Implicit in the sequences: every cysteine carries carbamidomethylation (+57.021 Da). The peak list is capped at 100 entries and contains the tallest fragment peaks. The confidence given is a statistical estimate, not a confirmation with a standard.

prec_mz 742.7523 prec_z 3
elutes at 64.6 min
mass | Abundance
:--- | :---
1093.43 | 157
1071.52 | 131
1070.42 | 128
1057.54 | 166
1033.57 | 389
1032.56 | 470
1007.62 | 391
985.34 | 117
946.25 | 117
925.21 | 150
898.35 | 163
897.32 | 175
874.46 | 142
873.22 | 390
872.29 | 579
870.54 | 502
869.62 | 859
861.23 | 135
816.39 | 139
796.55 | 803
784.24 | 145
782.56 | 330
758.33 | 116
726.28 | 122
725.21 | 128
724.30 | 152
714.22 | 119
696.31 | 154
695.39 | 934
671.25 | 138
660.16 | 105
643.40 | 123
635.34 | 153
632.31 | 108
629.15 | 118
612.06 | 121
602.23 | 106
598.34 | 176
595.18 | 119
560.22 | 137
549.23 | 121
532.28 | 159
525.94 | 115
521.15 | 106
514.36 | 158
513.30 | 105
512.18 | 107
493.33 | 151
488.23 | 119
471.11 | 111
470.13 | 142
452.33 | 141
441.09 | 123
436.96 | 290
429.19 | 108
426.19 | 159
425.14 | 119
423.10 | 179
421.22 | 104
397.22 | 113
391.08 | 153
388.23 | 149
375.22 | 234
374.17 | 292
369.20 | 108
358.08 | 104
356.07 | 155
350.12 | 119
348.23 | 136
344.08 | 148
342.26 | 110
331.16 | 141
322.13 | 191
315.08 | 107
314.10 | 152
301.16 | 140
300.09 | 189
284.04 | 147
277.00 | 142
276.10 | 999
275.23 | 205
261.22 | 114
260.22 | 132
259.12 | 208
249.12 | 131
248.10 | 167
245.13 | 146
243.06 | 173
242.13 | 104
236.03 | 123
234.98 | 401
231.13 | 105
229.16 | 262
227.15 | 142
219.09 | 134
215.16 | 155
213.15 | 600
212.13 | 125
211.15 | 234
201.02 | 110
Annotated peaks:
y2 +KK	275.23
y3 +L	388.23
y5 +PL	598.34
y6 +P	695.39
y7 +S	782.56
y8 +S	869.62
y9 +Y	1032.56
y13++	796.55
y16++ +FQF	1007.62
b2 +IV	213.15
b4 +FQ	488.23
b5 +F	635.34
y6 13C	696.31
y8 13C	870.54
y9 13C	1033.57
Assignment: IVFQFPLYWYSSPPLLKK [very high]
Mods: none
Calculated mass: 2225.2289 Da
Mass error: +2.8 ppm
Matched intensity: 31%
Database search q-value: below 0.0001
Protein: General stress protein 14 (ywrO, P80871)
Residues: 60-77
Observed mass: 2225.235 Da
Order not shown by the fragments: I1-V2, F3-Q4, P6-W9, P14-L15

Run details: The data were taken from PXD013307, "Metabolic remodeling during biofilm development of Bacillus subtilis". Source species: Bacillus subtilis subsp. subtilis NCIB 3610 = ATCC 6051 = DSM 10. Recorded for this sample: strain: NCIB 3610; material: pellicle biofilm cells; time: 28 h. Digestion was done with trypsin. Fragmentation | HCD. Fragment tolerance: 0.5 m/z.